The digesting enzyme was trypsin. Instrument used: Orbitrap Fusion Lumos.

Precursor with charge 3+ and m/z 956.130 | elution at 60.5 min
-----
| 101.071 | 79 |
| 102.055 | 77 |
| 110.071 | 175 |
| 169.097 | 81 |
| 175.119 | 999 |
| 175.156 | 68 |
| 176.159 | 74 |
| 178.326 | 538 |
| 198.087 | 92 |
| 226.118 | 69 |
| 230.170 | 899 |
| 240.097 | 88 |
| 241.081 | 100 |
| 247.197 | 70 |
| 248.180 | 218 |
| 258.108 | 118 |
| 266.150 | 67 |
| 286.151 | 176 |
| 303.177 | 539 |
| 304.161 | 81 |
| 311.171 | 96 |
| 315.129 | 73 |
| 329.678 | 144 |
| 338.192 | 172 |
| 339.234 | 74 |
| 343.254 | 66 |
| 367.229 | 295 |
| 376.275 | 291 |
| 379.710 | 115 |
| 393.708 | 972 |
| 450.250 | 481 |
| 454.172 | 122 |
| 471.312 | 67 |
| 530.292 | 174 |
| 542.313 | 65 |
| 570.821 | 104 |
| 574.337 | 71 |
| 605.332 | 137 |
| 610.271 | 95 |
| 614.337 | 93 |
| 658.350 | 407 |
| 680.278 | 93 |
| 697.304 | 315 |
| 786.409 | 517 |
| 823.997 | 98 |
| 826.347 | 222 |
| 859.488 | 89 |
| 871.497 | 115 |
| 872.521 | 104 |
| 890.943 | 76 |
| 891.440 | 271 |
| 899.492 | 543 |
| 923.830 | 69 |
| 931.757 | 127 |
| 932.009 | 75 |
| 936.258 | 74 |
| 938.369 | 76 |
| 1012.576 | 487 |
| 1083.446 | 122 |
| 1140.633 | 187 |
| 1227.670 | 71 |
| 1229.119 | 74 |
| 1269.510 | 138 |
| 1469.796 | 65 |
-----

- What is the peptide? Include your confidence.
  {"(tmt)-HYQQLLQSLEQGEQEESRC(triox)QR": 0.90}

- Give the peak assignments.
  101.071 is immonium Q | 102.055 is immonium E | 110.071 is immonium H | 175.119 is y1+ | 230.170 is tag ion | 240.097 is internal EQ-H2O | 258.108 is internal EQ | 286.151 is y2-NH3+ | 303.177 is y2+ | 315.129 is internal EQG | 329.678 is b3++ | 339.234 is a1+ | 367.229 is b1+ | 393.708 is b4++ | 450.250 is b5++ | 454.172 is y3+ | 530.292 is b2+ | 570.821 is b7++ | 605.332 is b8-H2O++ | 610.271 is y4+ | 614.337 is b8++ | 658.350 is b3+ | 680.278 is y5-NH3+ | 697.304 is y5+ | 786.409 is b4+ | 826.347 is y6+ | 871.497 is a5+ | 899.492 is b5+ | 938.369 is y7-NH3+ | 1012.576 is b6+ | 1083.446 is y8+ | 1140.633 is b7+ | 1227.670 is b8+ | 1269.510 is y10+ | 1469.796 is b10+

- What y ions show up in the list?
  y1, y2, y3, y4, y5, y6, y8 and y10.

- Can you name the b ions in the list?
  b1, b2, b3, b4, b5, b6, b7, b8 and b10.

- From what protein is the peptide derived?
  Plectin (Plec, Q9QXS1), residues 1109 to 1129.